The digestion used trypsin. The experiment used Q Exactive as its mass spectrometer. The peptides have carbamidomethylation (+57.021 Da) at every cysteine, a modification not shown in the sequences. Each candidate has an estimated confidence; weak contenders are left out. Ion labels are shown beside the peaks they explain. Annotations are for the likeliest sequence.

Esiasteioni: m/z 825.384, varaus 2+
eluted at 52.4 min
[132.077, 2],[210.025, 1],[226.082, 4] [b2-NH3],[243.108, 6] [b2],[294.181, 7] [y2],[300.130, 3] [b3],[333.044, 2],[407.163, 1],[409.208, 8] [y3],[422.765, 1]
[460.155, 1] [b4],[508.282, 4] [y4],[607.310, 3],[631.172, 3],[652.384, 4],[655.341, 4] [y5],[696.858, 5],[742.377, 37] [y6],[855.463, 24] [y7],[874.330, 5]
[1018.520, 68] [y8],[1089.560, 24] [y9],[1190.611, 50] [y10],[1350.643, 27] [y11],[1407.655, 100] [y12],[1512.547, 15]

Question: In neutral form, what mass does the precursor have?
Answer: In daltons, 1648.753, from (m/z − 1.00728) × 2.

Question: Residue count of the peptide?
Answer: Number of residues: 14.

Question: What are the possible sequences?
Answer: NQGCTAYISFVDFK (near certain, 99%)

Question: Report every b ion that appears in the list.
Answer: b2, b3 and b4.